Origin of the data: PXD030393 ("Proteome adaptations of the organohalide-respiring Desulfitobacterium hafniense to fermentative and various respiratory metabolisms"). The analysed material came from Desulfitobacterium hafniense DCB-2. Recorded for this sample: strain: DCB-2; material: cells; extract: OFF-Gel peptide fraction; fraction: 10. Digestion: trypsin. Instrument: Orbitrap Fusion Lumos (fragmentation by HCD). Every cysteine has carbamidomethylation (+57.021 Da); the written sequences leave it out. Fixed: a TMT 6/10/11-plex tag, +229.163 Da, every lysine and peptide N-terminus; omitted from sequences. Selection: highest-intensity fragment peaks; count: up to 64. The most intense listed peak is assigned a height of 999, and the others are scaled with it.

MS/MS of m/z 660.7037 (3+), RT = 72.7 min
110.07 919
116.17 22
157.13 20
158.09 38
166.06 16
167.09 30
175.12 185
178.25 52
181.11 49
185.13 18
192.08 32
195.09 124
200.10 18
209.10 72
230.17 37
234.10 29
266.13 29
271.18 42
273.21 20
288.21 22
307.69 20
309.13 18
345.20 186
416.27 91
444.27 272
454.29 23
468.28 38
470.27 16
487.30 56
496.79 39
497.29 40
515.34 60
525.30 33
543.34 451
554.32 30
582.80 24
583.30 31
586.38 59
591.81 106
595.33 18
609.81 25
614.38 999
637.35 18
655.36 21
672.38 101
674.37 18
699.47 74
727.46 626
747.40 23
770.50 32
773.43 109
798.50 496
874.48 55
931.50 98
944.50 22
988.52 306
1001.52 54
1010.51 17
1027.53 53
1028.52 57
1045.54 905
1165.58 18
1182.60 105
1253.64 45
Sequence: DVVALAHGGGTTGQAGALR
Confidence: 0.99
Not ruled out: none found
Backbone bonds with an ion: 15 of 18 | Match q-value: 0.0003 | From protein: Small ribosomal subunit protein uS9 (rpsI, B8FW05) | Specificity: one end was not made by the enzyme | Residues the ladder does not order: G13-Q14, A15-A17
Peak annotations:
110.07 919 imm. H
116.17 22 ?
157.13 20 AL-CO internal
158.09 38 y1-NH3+
166.06 16 ?
167.09 30 HG-CO internal
175.12 185 y1+
178.25 52 ?
181.11 49 AH-CO internal
185.13 18 AL internal
192.08 32 ?
195.09 124 HG internal
200.10 18 QA internal
209.10 72 AH internal
230.17 37 tag ion
234.10 29 ?
266.13 29 AHG internal
271.18 42 y2-NH3+
273.21 20 ?
288.21 22 y2+
307.69 20 ?
309.13 18 HGGG internal
345.20 186 b1+
416.27 91 a2+
444.27 272 b2+
454.29 23 ?
468.28 38 b7++
470.27 16 y5-NH3+
487.30 56 y5+
496.79 39 b8++
497.29 40 b8++ 13C
515.34 60 a3+
525.30 33 b9++
543.34 451 b3+
554.32 30 ?
582.80 24 y13-H2O++
583.30 31 y13-H2O++ 13C
586.38 59 a4+
591.81 106 y13++
595.33 18 b11-H2O++
609.81 25 ?
614.38 999 b4+
637.35 18 ?
655.36 21 y7-NH3+
672.38 101 y7+
674.37 18 b13-H2O++
699.47 74 a5+
727.46 626 b5+
747.40 23 b14++
770.50 32 a6+
773.43 109 y8+
798.50 496 b6+
874.48 55 y9+
931.50 98 y10+
944.50 22 ?
988.52 306 y11+
1001.52 54 ?
1010.51 17 ?
1027.53 53 y12-H2O+
1028.52 57 y12-NH3+
1045.54 905 y12+
1165.58 18 y13-NH3+
1182.60 105 y13+
1253.64 45 y14+